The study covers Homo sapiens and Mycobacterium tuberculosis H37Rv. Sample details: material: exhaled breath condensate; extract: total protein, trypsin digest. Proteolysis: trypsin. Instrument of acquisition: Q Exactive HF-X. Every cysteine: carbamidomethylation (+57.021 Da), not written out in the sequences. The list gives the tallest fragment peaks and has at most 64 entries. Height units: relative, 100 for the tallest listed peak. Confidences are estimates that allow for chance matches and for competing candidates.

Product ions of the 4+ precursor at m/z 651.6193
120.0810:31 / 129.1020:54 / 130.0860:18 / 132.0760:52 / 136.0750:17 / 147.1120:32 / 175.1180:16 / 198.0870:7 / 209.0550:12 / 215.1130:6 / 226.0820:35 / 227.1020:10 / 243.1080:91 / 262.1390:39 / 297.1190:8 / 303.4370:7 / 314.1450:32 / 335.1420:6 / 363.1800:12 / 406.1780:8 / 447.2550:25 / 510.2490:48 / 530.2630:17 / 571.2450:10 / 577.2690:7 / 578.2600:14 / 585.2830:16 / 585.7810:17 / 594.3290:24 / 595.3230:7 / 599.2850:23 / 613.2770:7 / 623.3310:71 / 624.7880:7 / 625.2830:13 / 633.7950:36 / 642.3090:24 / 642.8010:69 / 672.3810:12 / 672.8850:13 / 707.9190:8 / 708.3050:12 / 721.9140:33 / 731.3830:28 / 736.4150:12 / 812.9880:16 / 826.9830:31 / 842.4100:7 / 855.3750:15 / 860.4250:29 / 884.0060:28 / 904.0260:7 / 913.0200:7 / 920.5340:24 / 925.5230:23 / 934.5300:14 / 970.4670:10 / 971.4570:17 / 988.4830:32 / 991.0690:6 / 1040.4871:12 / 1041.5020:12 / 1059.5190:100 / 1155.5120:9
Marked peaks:
175.1180 → y1 +R
363.1800 → y3 +MG
510.2490 → y4 +F
623.3310 → y5 +I
736.4150 → y6 +I
672.3810 → b11++
721.9140 → b12++ +V
826.9830 → b14++ +PL
884.0060 → b15++ +N
934.5300 → b16++ +T
991.0690 → b17++ +I
215.1130 → y2-NH3
925.5230 → b16-H2O++
120.0810 → imm(F)
672.8850 → b11++ isotope
First choice: ANRPFLVFIREVPLNTIIFMGR (0.90)
Molecular formula: C122H195N33O28S; Precursor error: -3.4 ppm; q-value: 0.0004; From protein: Antithrombin-III (SERPINC1, P01008); Precursor neutral mass: 2602.448 Da